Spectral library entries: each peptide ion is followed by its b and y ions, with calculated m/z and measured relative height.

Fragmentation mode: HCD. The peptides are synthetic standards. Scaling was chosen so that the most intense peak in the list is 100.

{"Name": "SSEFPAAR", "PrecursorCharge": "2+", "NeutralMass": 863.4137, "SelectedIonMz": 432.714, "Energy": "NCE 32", "mass": [414.246, 561.314, 690.357, 207.627, 175.071, 175.119, 304.114, 317.193, 777.389, 281.161, 246.156], "I": [100, 45, 29, 15, 12, 12, 7, 7, 4, 3, 2], "assignment": ["y4", "y5", "y6", "y4++", "b2", "y1", "b3", "y3", "y7", "y5++", "y2"]}

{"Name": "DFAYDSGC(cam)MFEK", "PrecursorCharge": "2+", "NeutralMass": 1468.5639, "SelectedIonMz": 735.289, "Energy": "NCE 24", "mass": [973.375, 263.103, 334.140, 1136.439, 1207.476, 858.348, 771.316, 423.224, 604.242, 497.203, 276.155, 568.723, 147.113, 554.264, 612.230, 714.295, 699.262, 677.776, 916.314, 1047.355, 1194.423], "I": [100, 92, 88, 77, 51, 47, 22, 11, 10, 9, 7, 7, 6, 6, 5, 5, 3, 2, 2, 2, 1], "assignment": ["y8", "b2", "b3", "y9", "y10", "y7", "y6", "y3", "y10++", "b4", "y2", "y9++", "y1", "y4", "b5", "y5", "b6", "y11++", "b8", "b9", "b10"]}

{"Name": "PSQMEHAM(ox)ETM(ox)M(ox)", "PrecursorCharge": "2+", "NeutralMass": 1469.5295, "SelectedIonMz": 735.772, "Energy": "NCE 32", "mass": [166.053, 313.089, 781.330, 710.293, 1158.455, 1057.408, 313.151, 579.731, 928.365, 573.234, 414.136, 185.092, 529.208, 653.249, 444.191, 898.310, 761.251, 1373.484, 464.686], "I": [100, 94, 55, 44, 37, 36, 35, 31, 31, 29, 28, 27, 22, 15, 14, 14, 10, 10, 7], "assignment": ["y1", "y2", "b7", "b6", "b10", "b9", "b3", "b10++", "b8", "b5", "y3", "b2", "b9++", "b11++", "b4", "y7", "y6", "y11", "b8++"]}

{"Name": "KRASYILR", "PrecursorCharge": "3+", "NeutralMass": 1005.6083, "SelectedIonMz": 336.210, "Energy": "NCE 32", "mass": [288.203, 175.119, 401.287, 439.764, 564.350, 606.336, 443.272, 651.382, 722.420, 285.203, 356.240], "I": [100, 58, 55, 9, 8, 8, 5, 3, 3, 2, 2], "assignment": ["y2", "y1", "y3", "y7++", "y4", "b5", "b4", "y5", "y6", "b2", "b3"]}